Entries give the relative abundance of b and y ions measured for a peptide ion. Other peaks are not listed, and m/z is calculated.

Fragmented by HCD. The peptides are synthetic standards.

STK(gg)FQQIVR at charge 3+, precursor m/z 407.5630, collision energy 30
peak 175.119 6801 (y1)
peak 189.087 3401 (b2)
peak 274.187 7499 (y2)
peak 387.271 9999 (y3)
peak 431.225 3000 (b3)
peak 515.330 9398 (y4)
peak 516.801 700 (y7++)
peak 578.293 1000 (b4)
peak 643.389 2800 (y5)
peak 790.457 3401 (y6)

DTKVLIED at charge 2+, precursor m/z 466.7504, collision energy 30
peak 134.045 8100 (y1)
peak 217.082 700 (b2)
peak 263.087 1200 (y2)
peak 345.177 800 (b3)
peak 376.171 700 (y3)
peak 444.245 3300 (b4)
peak 557.329 9999 (b5)
peak 670.413 4899 (b6)
peak 716.419 1100 (y6)

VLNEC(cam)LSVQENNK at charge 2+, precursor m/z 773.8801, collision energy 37
peak 147.113 1500 (y1)
peak 213.160 7997 (b2)
peak 261.156 3401 (y2)
peak 327.203 3601 (b3)
peak 375.199 6000 (y3)
peak 456.245 1700 (b4)
peak 504.241 5898 (y4)
peak 616.276 1300 (b5)
peak 632.300 5698 (y5)
peak 724.346 200 (y12++)
peak 731.368 3899 (y6)
peak 818.400 9999 (y7)
peak 915.460 300 (b8)
peak 931.484 3701 (y8)
peak 1091.515 3200 (y9)
peak 1220.558 1100 (y10)
peak 1334.600 1200 (y11)

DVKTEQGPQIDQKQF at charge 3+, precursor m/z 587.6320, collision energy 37
peak 166.086 9999 (y1)
peak 215.103 5400 (b2)
peak 294.145 3999 (y2)
peak 343.198 2199 (b3)
peak 351.177 700 (b6++)
peak 379.688 900 (b7++)
peak 422.240 7099 (y3)
peak 428.214 1100 (b8++)
peak 444.245 3601 (b4)
peak 502.264 1899 (y8++)
peak 550.298 3501 (y4)
peak 573.288 4199 (b5)
peak 665.325 6298 (y5)
peak 701.346 4199 (b6)
peak 758.368 7402 (b7)
peak 778.409 3899 (y6)
peak 855.421 800 (b8)
peak 906.468 700 (y7)
peak 983.479 3300 (b9)

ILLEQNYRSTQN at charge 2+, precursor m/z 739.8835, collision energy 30
peak 133.061 1000 (y1)
peak 227.175 9999 (b2)
peak 261.119 800 (y2)
peak 340.259 1600 (b3)
peak 362.167 200 (y3)
peak 449.199 200 (y4)
peak 469.302 800 (b4)
peak 505.736 500 (y8++)
peak 605.300 1500 (y5)
peak 626.799 900 (y10++)
peak 683.341 200 (y11++)
peak 768.363 1700 (y6)
peak 882.406 3401 (y7)
peak 1010.465 3899 (y8)
peak 1030.568 500 (b8)
peak 1139.508 4899 (y9)
peak 1218.648 900 (b10)
peak 1252.592 5000 (y10)
peak 1365.676 400 (y11)

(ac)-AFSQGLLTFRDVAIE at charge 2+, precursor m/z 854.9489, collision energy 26
peak 148.060 2300 (y1)
peak 261.145 8798 (y2)
peak 332.182 2700 (y3)
peak 348.155 1700 (b3)
peak 431.250 200 (y4)
peak 476.214 1300 (b4)
peak 533.235 6899 (b5)
peak 546.277 100 (y5)
peak 582.314 1700 (b10++)
peak 639.828 4499 (b11++)
peak 646.320 5200 (b6)
peak 681.375 300 (y12++)
peak 689.362 5297 (b12++)
peak 702.378 2099 (y6)
peak 724.891 6201 (y13++)
peak 759.404 2700 (b7)
peak 781.422 500 (b14++)
peak 798.425 400 (y14++)
peak 849.446 2700 (y7)
peak 860.451 1400 (b8)
peak 950.494 4299 (y8)
peak 1063.578 3401 (y9)
peak 1163.621 1300 (b10)
peak 1176.662 600 (y10)
peak 1233.684 2700 (y11)
peak 1278.648 3000 (b11)
peak 1361.742 500 (y12)
peak 1377.716 4199 (b12)
peak 1448.774 9999 (y13)
peak 1561.837 300 (b14)

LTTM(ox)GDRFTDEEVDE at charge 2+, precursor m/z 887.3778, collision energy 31
peak 148.060 2700 (y1)
peak 215.139 2099 (b2)
peak 263.087 9999 (y2)
peak 316.187 200 (b3)
peak 362.156 1700 (y3)
peak 463.222 400 (b4)
peak 491.198 400 (y4)
peak 520.244 500 (b5)
peak 577.761 1899 (b10++)
peak 635.271 400 (b6)
peak 642.282 3798 (b11++)
peak 656.270 300 (y11++)
peak 706.804 4699 (b12++)
peak 756.338 300 (b13++)
peak 791.372 800 (b7)
peak 813.851 400 (b14++)
peak 938.440 700 (b8)
peak 1039.488 1200 (b9)
peak 1139.485 300 (y9)
peak 1154.515 1999 (b10)
peak 1254.512 100 (y10)
peak 1283.557 1800 (b11)
peak 1311.534 1000 (y11)
peak 1412.600 4799 (b12)
peak 1458.569 200 (y12)
peak 1511.668 1100 (b13)
peak 1559.617 300 (y13)
peak 1626.695 200 (b14)

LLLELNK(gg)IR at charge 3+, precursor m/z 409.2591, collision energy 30
peak 175.119 2900 (y1)
peak 227.175 5297 (b2)
peak 265.674 100 (y3++)
peak 288.203 4499 (y2)
peak 322.696 200 (y4++)
peak 340.259 500 (b3)
peak 379.238 1300 (y5++)
peak 443.759 500 (y6++)
peak 469.302 700 (b4)
peak 500.301 900 (y7++)
peak 530.341 3501 (y3)
peak 644.384 6899 (y4)
peak 757.468 9999 (y5)
peak 886.510 6699 (y6)
peak 999.595 600 (y7)

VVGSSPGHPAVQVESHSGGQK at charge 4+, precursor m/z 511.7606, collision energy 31
peak 147.113 2810 (y1)
peak 199.144 6855 (b2)
peak 256.166 674 (b3)
peak 307.156 1011 (y6++)
peak 350.672 2472 (y7++)
peak 389.214 1236 (y4)
peak 415.194 787 (y8++)
peak 441.893 562 (y13+++)
peak 464.728 1236 (y9++)
peak 476.246 3259 (y5)
peak 487.580 1349 (y14+++)
peak 506.587 1236 (y15+++)
peak 528.757 899 (y10++)
peak 538.938 9887 (y16+++)
peak 567.948 4270 (y17+++)
peak 578.291 1011 (y11++)
peak 596.959 899 (y18+++)
peak 613.305 2359 (y6)
peak 613.810 787 (y12++)
peak 615.966 9887 (y19+++)
peak 648.989 1798 (y20+++)
peak 662.336 9999 (y13++)
peak 700.337 4270 (y7)
peak 721.363 337 (b8)
peak 730.866 1461 (y14++)
peak 759.376 1686 (y15++)
peak 807.903 8315 (y16++)
peak 818.416 449 (b9)
peak 829.380 4831 (y8)
peak 851.419 2697 (y17++)
peak 894.935 674 (y18++)
peak 923.446 1349 (y19++)
peak 928.448 2922 (y9)
peak 1056.507 1124 (y10)
peak 1155.575 449 (y11)
peak 1226.612 449 (y12)
peak 1323.665 1686 (y13)

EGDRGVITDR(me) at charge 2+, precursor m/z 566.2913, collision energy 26
peak 189.135 6401 (y1)
peak 304.162 100 (y2)
peak 405.209 700 (y3)
peak 415.746 6000 (y7++)
peak 458.199 700 (b4)
peak 473.259 200 (y8++)
peak 501.770 9999 (y9++)
peak 518.293 800 (y4)
peak 614.289 200 (b6)
peak 674.383 1200 (y6)
peak 727.373 500 (b7)
peak 828.421 200 (b8)
peak 943.448 7099 (b9)